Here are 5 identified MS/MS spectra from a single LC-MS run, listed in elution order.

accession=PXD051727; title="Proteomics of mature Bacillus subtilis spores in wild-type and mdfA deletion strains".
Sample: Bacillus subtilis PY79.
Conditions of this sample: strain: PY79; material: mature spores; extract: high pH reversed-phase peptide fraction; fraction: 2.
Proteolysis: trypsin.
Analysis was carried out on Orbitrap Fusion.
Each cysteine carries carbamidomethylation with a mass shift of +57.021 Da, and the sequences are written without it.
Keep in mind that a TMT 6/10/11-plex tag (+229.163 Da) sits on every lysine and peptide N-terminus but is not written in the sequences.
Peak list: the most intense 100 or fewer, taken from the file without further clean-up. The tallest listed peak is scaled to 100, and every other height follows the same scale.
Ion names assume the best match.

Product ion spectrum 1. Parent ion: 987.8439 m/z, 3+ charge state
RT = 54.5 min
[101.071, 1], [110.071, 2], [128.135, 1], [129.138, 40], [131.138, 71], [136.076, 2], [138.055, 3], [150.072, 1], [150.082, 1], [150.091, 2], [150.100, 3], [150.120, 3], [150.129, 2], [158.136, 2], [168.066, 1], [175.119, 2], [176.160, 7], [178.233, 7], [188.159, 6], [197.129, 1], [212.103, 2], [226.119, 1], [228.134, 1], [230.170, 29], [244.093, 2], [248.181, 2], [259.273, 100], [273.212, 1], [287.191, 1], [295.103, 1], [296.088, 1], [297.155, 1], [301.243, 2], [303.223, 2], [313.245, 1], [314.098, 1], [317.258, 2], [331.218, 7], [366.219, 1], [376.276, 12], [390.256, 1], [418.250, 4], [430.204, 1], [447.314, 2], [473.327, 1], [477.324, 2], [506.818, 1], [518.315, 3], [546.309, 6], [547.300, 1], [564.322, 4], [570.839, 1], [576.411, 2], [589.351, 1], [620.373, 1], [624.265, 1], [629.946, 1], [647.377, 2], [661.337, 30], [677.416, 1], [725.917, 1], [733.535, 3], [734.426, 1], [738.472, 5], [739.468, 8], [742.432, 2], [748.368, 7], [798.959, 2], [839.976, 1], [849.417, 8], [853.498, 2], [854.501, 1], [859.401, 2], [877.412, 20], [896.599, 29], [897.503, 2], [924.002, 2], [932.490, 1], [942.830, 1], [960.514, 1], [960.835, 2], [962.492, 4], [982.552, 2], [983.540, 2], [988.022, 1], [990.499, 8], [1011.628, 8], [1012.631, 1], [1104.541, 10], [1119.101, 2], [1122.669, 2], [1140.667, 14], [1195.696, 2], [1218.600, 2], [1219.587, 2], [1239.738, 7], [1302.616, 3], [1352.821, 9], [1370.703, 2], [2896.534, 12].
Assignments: y1 +K 376.276, y2 +K 733.535, y3 +Y 896.599, y4 +D 1011.628, y5 +E 1140.667, y5^2 570.839, y6 +V 1239.738, y6^2 620.373, y7 +L 1352.821, y8^2 +D 734.426, b1 +T 331.218, b2 +S 418.250, b3 +Q 546.309, b4 +N[Deamidated] 661.337, b5 +S 748.368, b6 +E 877.412, b7 +L 990.499, b8 +N 1104.541, y8-17^2 725.917, b6-18 859.401, a1 303.223, a2 390.256, a3 518.315, a6 849.417, int. LN 228.134, int. QN[Deamidated] 244.093, Imm-Q 101.071, Imm-Y 136.076, whole tag 230.170, reporter 128.135, reporter 129.138, reporter 131.138, y4 isotope 1012.631
Peptide call: TSQN[Deamidated]SELNNM[Oxidation]QDLVEDYKK at M+1, probability 85%
Matched intensity: 58% | Precursor neutral mass: 2960.510 Da (M+1 peak)

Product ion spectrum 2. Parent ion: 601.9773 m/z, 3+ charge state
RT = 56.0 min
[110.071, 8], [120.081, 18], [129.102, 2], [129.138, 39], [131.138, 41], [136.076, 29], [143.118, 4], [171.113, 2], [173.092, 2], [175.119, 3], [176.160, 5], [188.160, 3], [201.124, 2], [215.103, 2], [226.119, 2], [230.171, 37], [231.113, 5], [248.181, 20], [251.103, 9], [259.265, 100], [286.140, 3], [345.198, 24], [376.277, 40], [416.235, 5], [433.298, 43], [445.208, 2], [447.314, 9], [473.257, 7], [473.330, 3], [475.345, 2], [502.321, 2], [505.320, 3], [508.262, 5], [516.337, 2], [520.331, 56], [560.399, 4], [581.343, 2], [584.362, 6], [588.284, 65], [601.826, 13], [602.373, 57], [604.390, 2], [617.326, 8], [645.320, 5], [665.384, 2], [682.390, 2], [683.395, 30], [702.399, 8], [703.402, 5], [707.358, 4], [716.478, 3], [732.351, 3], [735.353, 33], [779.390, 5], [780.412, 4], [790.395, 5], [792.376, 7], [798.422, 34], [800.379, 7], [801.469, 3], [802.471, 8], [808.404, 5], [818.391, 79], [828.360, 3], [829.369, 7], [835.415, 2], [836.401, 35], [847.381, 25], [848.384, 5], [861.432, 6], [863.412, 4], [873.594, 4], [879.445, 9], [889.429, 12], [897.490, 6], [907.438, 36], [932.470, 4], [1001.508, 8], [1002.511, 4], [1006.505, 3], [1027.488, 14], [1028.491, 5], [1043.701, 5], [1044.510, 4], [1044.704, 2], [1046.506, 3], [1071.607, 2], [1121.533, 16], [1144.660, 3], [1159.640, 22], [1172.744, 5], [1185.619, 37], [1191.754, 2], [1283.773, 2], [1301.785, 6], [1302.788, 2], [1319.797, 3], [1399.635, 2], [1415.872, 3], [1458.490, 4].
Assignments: y1 +K 376.277, y2 +G 433.298, y3 +S 520.331, y4 +Y 683.395, y5 +D 798.422, y6 +V 897.490, b1 +N[Deamidated] 345.198, b2 +A 416.235, b3 +G 473.257, b4 +D 588.284, b5 +F 735.353, b6 +T 836.401, b7 +A 907.438, b8 +V 1006.505, b9 +D 1121.533, y3-18 502.321, y4-18 665.384, y5-18 780.412, b6-18 818.391, b7-18 889.429, a5 707.358, a6 808.404, a7 879.445, int. AV-28 143.118, int. AV 171.113, int. TA 173.092, int. VD 215.103, int. YS 251.103, int. AVD 286.140, Imm-F 120.081, Imm-Y 136.076, whole tag 230.171, reporter 129.138, reporter 131.138
Peptide call: N[Deamidated]AGDFTAVDYSGK, probability 99%
Precursor error: +0.5 ppm | Matched intensity: 58% | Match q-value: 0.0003 | Precursor neutral mass: 1802.910 Da

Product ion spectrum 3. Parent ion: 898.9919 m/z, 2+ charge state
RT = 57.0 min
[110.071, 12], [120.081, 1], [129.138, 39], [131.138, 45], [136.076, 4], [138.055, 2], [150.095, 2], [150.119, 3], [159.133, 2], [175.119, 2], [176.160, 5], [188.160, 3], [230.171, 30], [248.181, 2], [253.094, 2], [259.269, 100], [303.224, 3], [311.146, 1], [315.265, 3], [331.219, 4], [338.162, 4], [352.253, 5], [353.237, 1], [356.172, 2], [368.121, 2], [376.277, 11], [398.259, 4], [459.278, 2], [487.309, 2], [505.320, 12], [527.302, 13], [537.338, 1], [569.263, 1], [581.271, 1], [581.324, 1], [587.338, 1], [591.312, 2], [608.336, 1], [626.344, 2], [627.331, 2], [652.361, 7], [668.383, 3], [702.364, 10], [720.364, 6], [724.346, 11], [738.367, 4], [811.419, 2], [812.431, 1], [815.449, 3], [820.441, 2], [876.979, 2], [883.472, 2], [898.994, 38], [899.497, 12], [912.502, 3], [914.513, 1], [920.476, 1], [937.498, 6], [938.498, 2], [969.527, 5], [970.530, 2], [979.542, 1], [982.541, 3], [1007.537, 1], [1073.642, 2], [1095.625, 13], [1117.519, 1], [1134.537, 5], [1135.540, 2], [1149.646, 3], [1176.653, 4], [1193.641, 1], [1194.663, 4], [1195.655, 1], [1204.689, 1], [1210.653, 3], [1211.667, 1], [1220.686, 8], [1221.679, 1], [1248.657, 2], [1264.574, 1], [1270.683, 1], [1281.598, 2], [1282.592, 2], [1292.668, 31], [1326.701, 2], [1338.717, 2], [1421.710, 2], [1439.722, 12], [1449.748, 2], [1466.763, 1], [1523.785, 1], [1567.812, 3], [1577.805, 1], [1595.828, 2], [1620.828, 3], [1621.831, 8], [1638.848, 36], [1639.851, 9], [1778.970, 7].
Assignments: y1 +K 376.277, y2 +E 505.320, y6 883.472, y7 +V 982.541, y8 +I 1095.625, y9 +D 1210.653, y10 +Q 1338.717, y11 +Q 1466.763, b1 +T 331.219, b2 +Q 459.278, b3 +Q 587.338, b4 +D 702.364, b5 +I 815.449, b6 +V 914.513, b10 1292.668, b11 +E 1421.710, y2-18 487.309, y11-17 1449.748, a1 303.224, precursor^2 898.994, whole tag 230.171, reporter 129.138, reporter 131.138, precursor^2 isotope 899.497, y9 isotope 1211.667
Peptide call: TQQDIVAGLDEK, carrying a sodium ion in place of a proton (+21.982 Da) at an undetermined site, probability 90%
Precursor neutral mass: 1795.969 Da

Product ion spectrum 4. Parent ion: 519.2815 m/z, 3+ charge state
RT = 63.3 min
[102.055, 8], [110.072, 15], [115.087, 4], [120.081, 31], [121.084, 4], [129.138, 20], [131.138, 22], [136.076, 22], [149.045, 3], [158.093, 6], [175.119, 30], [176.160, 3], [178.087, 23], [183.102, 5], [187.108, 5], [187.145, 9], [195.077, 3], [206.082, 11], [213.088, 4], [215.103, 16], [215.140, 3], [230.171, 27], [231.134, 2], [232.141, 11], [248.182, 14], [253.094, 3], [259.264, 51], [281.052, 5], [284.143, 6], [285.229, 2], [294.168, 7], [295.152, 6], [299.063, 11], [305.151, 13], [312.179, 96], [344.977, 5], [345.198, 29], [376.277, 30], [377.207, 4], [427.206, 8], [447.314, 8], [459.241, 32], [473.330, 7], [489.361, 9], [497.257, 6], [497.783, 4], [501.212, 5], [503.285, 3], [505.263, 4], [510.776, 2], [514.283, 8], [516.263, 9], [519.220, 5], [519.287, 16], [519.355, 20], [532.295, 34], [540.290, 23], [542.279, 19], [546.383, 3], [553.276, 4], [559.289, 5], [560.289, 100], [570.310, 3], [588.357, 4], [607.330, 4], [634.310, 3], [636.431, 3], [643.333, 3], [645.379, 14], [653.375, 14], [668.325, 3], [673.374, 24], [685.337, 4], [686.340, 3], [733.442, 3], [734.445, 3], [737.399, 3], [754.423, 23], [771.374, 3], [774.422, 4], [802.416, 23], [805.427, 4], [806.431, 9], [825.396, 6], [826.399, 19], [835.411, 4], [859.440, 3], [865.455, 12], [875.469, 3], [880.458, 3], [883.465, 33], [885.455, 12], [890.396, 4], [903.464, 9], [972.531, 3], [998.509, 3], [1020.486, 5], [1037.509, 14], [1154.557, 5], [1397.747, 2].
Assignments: y1 +R 175.119, y2 +H 312.179, y3 +N[Deamidated] 427.206, y4 +L 540.290, y5 +I 653.375, y6 +T 754.423, y7 +E 883.465, b1 +N[Deamidated] 345.198, b2 +N 459.241, b3 +T 560.289, b4 +I 673.374, b5 +E 802.416, b6 +T 903.464, y1-17 158.093, y2-18 294.168, y2-17 295.152, y6-17 737.399, y7-18 865.455, b3-18 542.279, b6-18 885.455, a3 532.295, a4 645.379, a5 774.422, a6 875.469, int. TI-28 187.145, int. TI 215.140, int. N[Deamidated]H 253.094, Imm-E 102.055, Imm-H 110.072, whole tag 230.171, reporter 129.138, reporter 131.138
Peptide call: N[Deamidated]NTIETILN[Deamidated]HR, probability 98%
Precursor error: +1.4 ppm | Matched intensity: 56% | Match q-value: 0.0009 | Precursor neutral mass: 1554.823 Da

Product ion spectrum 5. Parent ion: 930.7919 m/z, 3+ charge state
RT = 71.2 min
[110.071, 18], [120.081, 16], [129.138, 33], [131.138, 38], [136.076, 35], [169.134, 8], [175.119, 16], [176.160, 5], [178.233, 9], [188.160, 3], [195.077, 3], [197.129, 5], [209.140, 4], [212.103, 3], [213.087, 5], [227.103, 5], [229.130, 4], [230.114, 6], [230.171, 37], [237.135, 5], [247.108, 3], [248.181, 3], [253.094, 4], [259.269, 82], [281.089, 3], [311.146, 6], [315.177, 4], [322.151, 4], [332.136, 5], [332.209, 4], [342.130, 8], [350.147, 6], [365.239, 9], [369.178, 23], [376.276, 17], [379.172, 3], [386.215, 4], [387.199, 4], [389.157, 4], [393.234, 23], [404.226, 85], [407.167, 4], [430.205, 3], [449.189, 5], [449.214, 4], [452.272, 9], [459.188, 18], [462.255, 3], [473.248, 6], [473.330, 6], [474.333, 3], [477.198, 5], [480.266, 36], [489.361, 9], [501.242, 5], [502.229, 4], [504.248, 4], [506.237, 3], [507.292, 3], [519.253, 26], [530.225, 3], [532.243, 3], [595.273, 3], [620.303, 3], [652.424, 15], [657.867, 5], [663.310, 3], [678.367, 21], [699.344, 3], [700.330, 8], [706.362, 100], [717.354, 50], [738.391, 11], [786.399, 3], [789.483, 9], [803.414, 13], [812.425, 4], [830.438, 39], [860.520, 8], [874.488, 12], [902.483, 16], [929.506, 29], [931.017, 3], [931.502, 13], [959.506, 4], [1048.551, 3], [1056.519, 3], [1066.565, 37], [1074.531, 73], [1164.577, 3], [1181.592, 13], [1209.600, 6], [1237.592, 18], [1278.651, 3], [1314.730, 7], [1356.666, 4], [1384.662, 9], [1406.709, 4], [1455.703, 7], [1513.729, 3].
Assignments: y1 +R 175.119, y4 +GTA 404.226, y5 +N[Deamidated] 519.253, y6 +T 620.303, y7 +P 717.354, y8 +L 830.438, y10 +HV 1066.565, y11 +N[Deamidated] 1181.592, y12 +P 1278.651, y14 +AG 1406.709, b1 +Y 393.234, b2 +S 480.266, b4 +PE 706.362, b5 +P 803.414, b6 +V 902.483, b7 +G 959.506, b8 +D 1074.531, b9 +Y 1237.592, b10 +F 1384.662, b11 +A 1455.703, y2-17 229.130, y4-18 386.215, y4-17 387.199, y5-18 501.242, y5-17 502.229, y7-18 699.344, y7-17 700.330, y8-18 812.425, y10-18 1048.551, b2-18 462.255, b8-18 1056.519, a1 365.239, a2 452.272, a4 678.367, a6 874.488, a9 1209.600, a10 1356.666, int. PV-28 169.134, int. PV 197.129, int. HV-28 209.140, int. GTA-18 212.103, int. PN[Deamidated] 213.087, int. PE 227.103, int. GTA 230.114, int. HV 237.135, int. N[Deamidated]H 253.094, int. PN[Deamidated]H 350.147, int. PVGD 369.178, int. GPN[Deamidated]H 407.167, int. PN[Deamidated]HV 449.214, int. PVGDY 532.243, int. PEPVGD 595.273, Imm-H 110.071, Imm-F 120.081, Imm-Y 136.076, whole tag 230.171, reporter 129.138, reporter 131.138
Peptide call: YSPEPVGDYFAGPN[Deamidated]HVLPTN[Deamidated]GTAR, probability 99%
Precursor error: +1.4 ppm | Matched intensity: 73% | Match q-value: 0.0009 | Precursor neutral mass: 2789.354 Da